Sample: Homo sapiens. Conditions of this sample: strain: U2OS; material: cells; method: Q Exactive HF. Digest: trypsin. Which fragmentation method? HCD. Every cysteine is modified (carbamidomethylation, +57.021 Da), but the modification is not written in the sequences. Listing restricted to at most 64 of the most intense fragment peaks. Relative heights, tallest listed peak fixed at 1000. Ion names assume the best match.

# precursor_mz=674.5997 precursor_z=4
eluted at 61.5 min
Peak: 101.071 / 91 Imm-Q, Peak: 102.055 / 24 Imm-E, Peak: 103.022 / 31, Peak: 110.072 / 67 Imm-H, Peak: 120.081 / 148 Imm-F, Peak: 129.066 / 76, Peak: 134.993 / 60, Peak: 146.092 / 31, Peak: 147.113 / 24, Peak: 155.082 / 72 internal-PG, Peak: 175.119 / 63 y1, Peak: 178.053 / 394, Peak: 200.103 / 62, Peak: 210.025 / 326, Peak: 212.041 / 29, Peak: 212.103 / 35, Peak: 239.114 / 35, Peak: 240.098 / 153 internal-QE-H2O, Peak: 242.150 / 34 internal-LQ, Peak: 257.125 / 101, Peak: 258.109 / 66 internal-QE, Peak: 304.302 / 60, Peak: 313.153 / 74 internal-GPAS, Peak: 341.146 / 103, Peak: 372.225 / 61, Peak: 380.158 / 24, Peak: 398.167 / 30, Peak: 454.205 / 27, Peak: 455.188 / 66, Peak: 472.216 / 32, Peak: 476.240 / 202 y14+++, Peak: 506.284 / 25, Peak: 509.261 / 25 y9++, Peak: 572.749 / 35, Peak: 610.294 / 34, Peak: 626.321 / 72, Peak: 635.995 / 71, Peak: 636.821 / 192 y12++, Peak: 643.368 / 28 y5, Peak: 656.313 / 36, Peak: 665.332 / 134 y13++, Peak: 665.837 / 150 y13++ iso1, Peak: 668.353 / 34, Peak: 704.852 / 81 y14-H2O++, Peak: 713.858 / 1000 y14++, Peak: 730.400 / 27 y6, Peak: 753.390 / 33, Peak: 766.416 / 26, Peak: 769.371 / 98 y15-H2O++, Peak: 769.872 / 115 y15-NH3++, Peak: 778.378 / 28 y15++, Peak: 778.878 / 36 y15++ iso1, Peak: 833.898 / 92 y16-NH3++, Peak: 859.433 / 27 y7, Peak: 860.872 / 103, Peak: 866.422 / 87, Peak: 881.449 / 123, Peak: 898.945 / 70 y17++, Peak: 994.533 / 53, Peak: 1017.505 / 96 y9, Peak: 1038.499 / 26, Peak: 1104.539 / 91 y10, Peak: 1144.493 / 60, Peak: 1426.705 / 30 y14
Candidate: VESRVKAQ(+0.98)LQEPGPASGTESAHFLR
Match confidence: 55%
Competing matches: VESRVKAQLQEPGPASGTESAHFLR as its M+1 isotope 25%; VESRVKAQLQ(+0.98)EPGPASGTESAHFLR 10%
Protein: Enkurin domain-containing protein 1 (ENKD1, Q9H0I2) | Protein positions: 142-166 | Protein's organism: Homo sapiens | Precursor neutral mass: 2694.370 Da